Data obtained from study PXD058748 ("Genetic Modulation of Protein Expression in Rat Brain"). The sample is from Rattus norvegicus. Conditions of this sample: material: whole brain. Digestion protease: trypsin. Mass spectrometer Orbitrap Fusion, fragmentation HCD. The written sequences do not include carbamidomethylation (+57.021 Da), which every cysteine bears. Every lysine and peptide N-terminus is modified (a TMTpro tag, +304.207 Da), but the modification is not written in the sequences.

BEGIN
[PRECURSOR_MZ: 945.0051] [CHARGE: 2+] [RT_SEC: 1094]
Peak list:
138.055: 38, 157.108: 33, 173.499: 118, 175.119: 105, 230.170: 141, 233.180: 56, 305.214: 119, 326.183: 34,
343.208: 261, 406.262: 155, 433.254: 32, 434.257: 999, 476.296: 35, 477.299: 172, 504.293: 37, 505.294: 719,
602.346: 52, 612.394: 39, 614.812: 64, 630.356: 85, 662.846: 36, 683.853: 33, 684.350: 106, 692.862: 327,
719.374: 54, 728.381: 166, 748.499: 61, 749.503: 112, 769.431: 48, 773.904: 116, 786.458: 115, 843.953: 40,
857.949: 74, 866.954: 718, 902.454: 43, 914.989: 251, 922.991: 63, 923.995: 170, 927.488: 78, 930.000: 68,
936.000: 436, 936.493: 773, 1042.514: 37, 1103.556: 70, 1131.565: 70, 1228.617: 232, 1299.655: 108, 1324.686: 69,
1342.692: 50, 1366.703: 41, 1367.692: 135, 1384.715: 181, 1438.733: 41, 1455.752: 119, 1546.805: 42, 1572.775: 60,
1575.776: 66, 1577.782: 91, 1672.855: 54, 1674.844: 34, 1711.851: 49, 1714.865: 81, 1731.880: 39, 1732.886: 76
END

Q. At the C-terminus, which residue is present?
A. Arginine (R).

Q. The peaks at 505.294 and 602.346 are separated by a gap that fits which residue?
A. A difference of 97.052 is observed; it matches proline (P), residue mass 97.053.

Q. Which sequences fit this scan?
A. EAPPSSTESSIRPAR
ID confidence: 99%

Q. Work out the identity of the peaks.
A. 175.12 [y1], 343.21 [y3], 612.39 [y5], 786.46 [y7], 1384.72 [y13], 692.86 [y13++], 1455.75 [y14], 728.38 [y14++], 434.26 [b1], 505.29 [b2], 602.35 [b3], 1103.56 [b8], 1546.81 [b12], 773.90 [b12++], 857.95 [b14++], 157.11 [y1-H2O], 326.18 [y3-NH3], 769.43 [y7-NH3], 1366.70 [y13-H2O], 1367.69 [y13-NH3], 683.85 [y13-H2O++], 684.35 [y13-NH3++], 1438.73 [y14-NH3], 719.37 [y14-H2O++], 406.26 [a1], 477.30 [a2], 936.00 [prec-H2O++], 936.49 [prec-NH3++], 305.21 [whole tag]

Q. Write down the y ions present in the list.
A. y1, y3, y5, y7, y13 and y14.

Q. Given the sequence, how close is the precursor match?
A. Referenced to the computed m/z of 945.0060, the error is -1.0 ppm.

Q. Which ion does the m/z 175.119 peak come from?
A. The identity of the m/z 175.119 peak is y1: the last residue (R), charge 1+.